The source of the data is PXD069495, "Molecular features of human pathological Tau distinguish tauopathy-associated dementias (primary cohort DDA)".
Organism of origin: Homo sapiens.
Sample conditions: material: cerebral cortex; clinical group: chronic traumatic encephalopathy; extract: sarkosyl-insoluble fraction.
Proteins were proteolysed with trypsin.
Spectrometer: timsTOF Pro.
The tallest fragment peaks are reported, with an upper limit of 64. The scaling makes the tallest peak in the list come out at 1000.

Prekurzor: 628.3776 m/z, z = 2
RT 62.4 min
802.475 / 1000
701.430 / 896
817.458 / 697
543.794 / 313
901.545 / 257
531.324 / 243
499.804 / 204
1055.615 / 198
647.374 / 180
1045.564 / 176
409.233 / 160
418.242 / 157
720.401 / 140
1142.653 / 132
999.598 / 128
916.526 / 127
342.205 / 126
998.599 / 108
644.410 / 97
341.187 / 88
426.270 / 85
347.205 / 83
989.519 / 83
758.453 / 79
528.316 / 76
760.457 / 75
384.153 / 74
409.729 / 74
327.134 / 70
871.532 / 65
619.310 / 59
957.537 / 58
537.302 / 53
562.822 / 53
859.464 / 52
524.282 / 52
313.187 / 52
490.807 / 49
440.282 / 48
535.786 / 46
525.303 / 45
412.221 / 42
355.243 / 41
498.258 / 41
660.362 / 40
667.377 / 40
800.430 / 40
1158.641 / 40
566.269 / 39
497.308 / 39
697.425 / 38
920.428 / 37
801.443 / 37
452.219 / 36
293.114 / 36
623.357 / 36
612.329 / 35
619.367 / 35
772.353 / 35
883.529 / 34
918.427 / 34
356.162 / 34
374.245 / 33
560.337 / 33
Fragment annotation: 802.475 (y8), 701.430 (y7), 901.545 (y9), 531.324 (y5), 499.804 (y10²⁺), 1055.615 (y11), 418.242 (y4), 1142.653 (y12), 999.598 (y10 iso1), 998.599 (y10), 644.410 (y6), 347.205 (y3), 528.316 (y11²⁺), 537.302 (b6-H2O), 562.822 (y12-H2O²⁺), 612.329 (b7), 619.367 (precursor-H2O²⁺), 883.529 (y9-H2O)
Match: LSGPVTGLLATAR (prob. 0.99)
Molecular formula: C55H98N16O17
Calculated monoisotopic mass: 1254.7296 Da
Backbone bonds with an ion: 10 of 12
From protein: Caskin-1 (CASKIN1, Q8WXD9)
Species: Homo sapiens
Measured neutral mass: 1254.741 Da
Termini: one end was not made by the enzyme